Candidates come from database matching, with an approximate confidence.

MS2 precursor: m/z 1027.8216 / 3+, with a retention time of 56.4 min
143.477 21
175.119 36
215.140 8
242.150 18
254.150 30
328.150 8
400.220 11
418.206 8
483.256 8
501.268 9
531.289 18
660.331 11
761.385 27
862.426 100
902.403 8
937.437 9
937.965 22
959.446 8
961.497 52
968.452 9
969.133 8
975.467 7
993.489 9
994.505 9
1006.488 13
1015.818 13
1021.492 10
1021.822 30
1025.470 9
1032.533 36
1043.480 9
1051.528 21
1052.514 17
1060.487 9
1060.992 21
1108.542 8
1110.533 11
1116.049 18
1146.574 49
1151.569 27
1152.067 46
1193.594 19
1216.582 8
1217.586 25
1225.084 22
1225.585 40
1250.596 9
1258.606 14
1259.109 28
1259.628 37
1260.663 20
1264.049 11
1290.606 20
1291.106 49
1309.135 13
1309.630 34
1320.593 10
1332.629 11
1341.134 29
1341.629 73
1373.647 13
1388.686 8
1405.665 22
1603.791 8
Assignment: no reliable match
Precursor neutral mass: 3080.443 Da

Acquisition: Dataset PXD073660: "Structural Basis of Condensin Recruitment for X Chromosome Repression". Species sampled: Caenorhabditis elegans. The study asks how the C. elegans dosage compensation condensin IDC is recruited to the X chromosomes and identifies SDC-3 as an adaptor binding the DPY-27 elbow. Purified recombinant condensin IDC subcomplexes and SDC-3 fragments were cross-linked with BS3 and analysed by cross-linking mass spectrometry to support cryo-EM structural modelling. Experimental condition: treatment: BS3 cross-linking; dose: 0.5 mM BS3; extract: in-gel trypsin digest of cross-linked bands. The enzyme used for digestion was trypsin. Instrument used: Orbitrap Ascend.